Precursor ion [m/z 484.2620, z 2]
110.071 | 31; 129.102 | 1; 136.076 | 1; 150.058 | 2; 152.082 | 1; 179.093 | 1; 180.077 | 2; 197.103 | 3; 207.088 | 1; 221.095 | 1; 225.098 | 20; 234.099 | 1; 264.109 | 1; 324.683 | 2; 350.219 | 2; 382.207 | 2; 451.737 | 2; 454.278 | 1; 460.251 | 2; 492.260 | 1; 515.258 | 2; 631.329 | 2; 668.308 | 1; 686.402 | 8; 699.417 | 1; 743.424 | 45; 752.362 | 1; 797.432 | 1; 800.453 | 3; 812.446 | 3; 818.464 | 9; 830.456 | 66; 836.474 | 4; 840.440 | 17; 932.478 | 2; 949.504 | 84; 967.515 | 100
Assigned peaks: 110.071 H immonium; 150.058 y1; 197.103 a2; 207.088 b2-H2O; 221.095 y2; 225.098 b2; 264.109 b3-H2O; 324.683 b6++; 492.260 b5; 631.329 b6-NH3; 686.402 y6; 743.424 y7; 800.453 b8-H2O; 812.446 y8-H2O; 818.464 b8; 830.456 y8; 967.515 p
Candidate peptides:
1. HSGPLRVAM 0.99
Calculated monoisotopic mass: 966.5069 Da | Backbone bonds with an ion: 7 of 8 | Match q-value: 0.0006 | From protein: Cell division cycle-associated protein 7 (CDCA7, Q9BWT1) | Protein positions: 66-74 | Species: Homo sapiens | Observed mass: 966.509 Da | Stretches of unproven order: P4-L5

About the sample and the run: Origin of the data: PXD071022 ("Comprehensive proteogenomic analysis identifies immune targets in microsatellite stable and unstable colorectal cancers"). Taxon: Homo sapiens. The sample: material: primary tumor tissue (colon); clinical group: colorectal adenocarcinoma; extract: HLA class I peptides (W6/32 immunoprecipitation). Sample preparation did not include digestion with a protease. The mass spectrometer used for acquisition was Orbitrap Ascend.